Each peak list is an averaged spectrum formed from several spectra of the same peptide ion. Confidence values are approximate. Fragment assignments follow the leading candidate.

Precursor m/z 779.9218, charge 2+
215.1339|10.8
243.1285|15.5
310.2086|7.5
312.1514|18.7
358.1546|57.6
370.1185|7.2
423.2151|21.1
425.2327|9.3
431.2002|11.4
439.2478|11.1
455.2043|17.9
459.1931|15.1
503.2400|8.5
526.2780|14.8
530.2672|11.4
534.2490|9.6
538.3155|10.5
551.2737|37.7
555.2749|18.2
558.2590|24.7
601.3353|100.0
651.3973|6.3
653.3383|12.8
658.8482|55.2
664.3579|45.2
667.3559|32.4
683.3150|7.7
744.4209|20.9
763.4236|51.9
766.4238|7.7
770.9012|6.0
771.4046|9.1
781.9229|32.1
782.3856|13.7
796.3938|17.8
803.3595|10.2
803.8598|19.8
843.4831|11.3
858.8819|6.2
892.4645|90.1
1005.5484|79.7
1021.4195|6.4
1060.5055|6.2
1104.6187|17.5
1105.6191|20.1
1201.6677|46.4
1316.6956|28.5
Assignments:
mz,ion
423.22,y3
551.27,y4
664.36,y5
763.42,y6
892.46,y7
1005.55,y8
1104.62,y9
1201.67,y10
601.34,y10(2+)
1316.70,y11
658.85,y11(2+)
243.13,b2
358.15,b3
455.20,b4
667.36,b6
796.39,b7
534.25,y4-NH3
215.13,a2
770.90,precursor-H2O(2+)
771.40,precursor-NH3(2+)
310.21,PVL internal
312.15,DPV internal
425.23,DPVL internal
439.25,PVLE internal
538.32,PVLEV internal
651.40,PVLEVL internal
1105.62,y9 isotope
Likeliest peptide: LEDPVLEVLQFEK
Certainty: 99%
Alternative assignments: none
Bond coverage: 9 of 12

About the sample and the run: Taxon: Zea mays. Ion dissociation was performed by CID.